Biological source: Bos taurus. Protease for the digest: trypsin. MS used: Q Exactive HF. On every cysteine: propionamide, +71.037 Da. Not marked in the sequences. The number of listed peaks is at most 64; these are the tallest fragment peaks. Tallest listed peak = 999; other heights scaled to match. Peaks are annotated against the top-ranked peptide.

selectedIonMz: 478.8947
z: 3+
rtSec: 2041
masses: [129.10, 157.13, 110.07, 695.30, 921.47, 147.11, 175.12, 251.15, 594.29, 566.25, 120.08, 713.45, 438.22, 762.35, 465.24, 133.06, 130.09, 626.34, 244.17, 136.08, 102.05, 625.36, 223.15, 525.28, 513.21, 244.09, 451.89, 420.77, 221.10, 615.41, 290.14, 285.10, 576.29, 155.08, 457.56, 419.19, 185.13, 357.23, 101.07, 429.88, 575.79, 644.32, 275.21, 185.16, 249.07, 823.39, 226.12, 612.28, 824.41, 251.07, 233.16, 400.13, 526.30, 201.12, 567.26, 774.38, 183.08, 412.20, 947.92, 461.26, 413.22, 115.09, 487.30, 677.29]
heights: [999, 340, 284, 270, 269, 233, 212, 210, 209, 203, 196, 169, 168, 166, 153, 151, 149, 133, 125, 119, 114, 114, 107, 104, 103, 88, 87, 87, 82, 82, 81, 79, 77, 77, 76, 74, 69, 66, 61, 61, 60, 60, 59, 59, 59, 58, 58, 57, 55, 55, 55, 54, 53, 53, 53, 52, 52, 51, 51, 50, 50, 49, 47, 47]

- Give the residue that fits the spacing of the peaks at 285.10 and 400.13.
  Spacing 115.03 -> aspartate (D), residue mass 115.03.

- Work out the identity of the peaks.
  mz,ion
102.05,imm. E
110.07,imm. H
120.08,imm. F
175.12,y1
221.10,b2-CH4SO
285.10,b2
290.14,y2
400.13,b3
412.20,y6 2+
419.19,y3
429.88,y10 3+
457.56,precursor-CH4SO 3+
465.24,HDIV internal
513.21,b4
566.25,y4
575.79,y9 2+
612.28,b5
644.32,y10 2+
677.29,y5-H2O
695.30,y5
823.39,y6

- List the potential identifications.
  M[Oxidation]HDIVKEFEDR
Probability correct: 99%
Other possibilities: none found